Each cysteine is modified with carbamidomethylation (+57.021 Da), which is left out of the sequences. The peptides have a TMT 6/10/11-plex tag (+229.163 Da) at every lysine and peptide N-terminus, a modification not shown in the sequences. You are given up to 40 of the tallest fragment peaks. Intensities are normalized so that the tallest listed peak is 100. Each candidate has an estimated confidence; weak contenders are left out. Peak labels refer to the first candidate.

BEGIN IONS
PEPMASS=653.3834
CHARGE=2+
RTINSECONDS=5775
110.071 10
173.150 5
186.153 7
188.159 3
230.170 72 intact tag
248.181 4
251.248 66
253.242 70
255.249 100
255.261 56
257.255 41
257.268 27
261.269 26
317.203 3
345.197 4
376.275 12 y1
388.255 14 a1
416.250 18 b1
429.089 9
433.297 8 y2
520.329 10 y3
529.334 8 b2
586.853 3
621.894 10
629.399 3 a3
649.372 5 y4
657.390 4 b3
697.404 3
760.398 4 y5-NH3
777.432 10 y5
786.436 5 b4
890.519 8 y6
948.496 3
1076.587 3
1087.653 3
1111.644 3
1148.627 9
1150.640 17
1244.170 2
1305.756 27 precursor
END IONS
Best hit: WLQESGK
Reliability: very high, 99%
Alternative assignments: nothing close
PTMs: only the fixed ones | Calculated mass: 1304.7494 Da | Explained intensity: 30% | Backbone bonds with an ion: 6 of 6 | Protein match: Host cell factor 1 (A0A3Q2DMP7) | Location: 1702-1708 | Stretches of unproven order: none

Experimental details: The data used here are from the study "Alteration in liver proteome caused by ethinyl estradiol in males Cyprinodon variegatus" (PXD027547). The sample was taken from Cyprinodon variegatus. Conditions of this sample: run type: fraction series; material: liver; sex: male; TMT mix: 5 ethinyl estradiol 100 ng/L pools and 5 solvent control (DMSO) pools; time: 7 days exposure. Protease: trypsin. The measurements were made on LTQ Orbitrap Elite.